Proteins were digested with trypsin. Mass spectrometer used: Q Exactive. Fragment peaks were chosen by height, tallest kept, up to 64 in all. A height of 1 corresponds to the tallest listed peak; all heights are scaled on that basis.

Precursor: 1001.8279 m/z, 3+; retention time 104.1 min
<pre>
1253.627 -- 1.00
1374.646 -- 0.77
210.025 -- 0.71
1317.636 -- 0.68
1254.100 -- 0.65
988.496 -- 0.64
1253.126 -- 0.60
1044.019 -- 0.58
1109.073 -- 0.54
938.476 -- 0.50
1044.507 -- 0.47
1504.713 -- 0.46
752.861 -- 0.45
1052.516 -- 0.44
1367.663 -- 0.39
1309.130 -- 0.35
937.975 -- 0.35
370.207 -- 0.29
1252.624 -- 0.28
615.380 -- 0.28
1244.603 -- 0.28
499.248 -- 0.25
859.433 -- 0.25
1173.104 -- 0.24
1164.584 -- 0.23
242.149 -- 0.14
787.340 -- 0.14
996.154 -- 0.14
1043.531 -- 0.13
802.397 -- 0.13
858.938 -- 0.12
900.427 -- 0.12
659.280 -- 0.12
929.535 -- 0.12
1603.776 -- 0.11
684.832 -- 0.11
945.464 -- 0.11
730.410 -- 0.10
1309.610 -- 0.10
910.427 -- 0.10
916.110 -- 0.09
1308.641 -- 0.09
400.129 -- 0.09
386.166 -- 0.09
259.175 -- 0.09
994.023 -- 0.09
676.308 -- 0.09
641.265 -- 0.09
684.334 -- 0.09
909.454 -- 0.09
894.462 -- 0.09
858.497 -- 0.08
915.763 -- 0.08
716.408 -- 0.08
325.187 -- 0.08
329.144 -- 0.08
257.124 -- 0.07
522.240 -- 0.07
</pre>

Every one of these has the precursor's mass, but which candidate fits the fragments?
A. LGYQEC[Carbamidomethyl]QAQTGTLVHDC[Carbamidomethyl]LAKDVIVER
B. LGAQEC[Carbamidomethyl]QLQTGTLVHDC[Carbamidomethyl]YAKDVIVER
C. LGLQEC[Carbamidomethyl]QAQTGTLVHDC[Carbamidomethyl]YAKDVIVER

Candidate B.

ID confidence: 99%
Peak annotations: 242.15 b3, 257.12 internal-GAQ, 329.14 internal-AQE, 370.21 b4, 386.17 internal-GAQE, 499.25 b5, 615.38 y5, 641.27 b6-H2O, 659.28 b6, 684.33 y11++, 684.83 y11++ iso1, 730.41 y6, 752.86 y12++, 787.34 b7, 802.40 y13++, 858.50 y7, 858.94 y14++, 900.43 b8, 909.45 y15++, 929.54 y8, 937.98 y16++, 938.48 y16++ iso1, 988.50 y17++, 996.15 parent-NH3+++, 1043.53 y18-H2O++, 1044.02 y18-NH3++, 1052.52 y18++, 1109.07 y19++, 1164.58 y20-NH3++, 1173.10 y20++, 1244.60 b22++, 1252.62 y10, 1253.13 y21++, 1253.63 y21++ iso1, 1308.64 y22-H2O++, 1309.13 y22-NH3++, 1317.64 y22++, 1367.66 y11, 1504.71 y12, 1603.78 y13